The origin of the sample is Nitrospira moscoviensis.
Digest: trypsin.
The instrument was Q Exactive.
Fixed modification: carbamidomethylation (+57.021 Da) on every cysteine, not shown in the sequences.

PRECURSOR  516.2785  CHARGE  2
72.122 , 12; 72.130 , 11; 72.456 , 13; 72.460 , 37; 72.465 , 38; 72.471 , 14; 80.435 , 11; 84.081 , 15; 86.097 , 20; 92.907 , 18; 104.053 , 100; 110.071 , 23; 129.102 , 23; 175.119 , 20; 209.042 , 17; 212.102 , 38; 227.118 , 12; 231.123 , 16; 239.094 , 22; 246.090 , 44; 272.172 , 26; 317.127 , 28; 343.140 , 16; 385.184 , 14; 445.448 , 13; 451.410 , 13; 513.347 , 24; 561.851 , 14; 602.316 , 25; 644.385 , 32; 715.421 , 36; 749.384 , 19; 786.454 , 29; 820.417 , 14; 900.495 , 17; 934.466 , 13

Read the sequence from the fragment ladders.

For the precursor at m/z 516.2785 in charge state 2+, the neutral mass is 1030.542 Da.

y ladder (C-terminus first), start = water + proton (19.018):
y1 175.119: +156.101 = R
y2 272.172: +97.053 = P
y4 513.347: +241.175 = possibly K + L/I (order not shown)
y5 644.385: +131.038 = M
y6 715.421: +71.036 = A
y7 786.454: +71.033 = A
y8 900.495: +114.041 = N
The gap from the last y ion to the whole peptide (MH+) is 131.05, which corresponds to M

The b ladder begins at 1.007 (a proton) and is read from the N-terminus:
b2 246.090: +245.083 = possibly M + N (order not shown)
b3 317.127: +71.037 = A

So far the sequence reads MNAAM<241.175>PR, with masses in place of the unread parts.

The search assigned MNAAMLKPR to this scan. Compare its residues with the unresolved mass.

241.175 Da is LK, whose residues add up to 241.179.
The peptide's calculated mass is 1030.542 Da.

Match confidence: 0.90
Peak assignments:
m/z 84.081: imm K-NH3
m/z 86.097: imm L/I
m/z 104.053: imm M
m/z 175.119: y1
m/z 246.090: b2
m/z 272.172: y2
m/z 317.127: b3
m/z 513.347: y4
m/z 644.385: y5
m/z 715.421: y6
m/z 786.454: y7
m/z 900.495: y8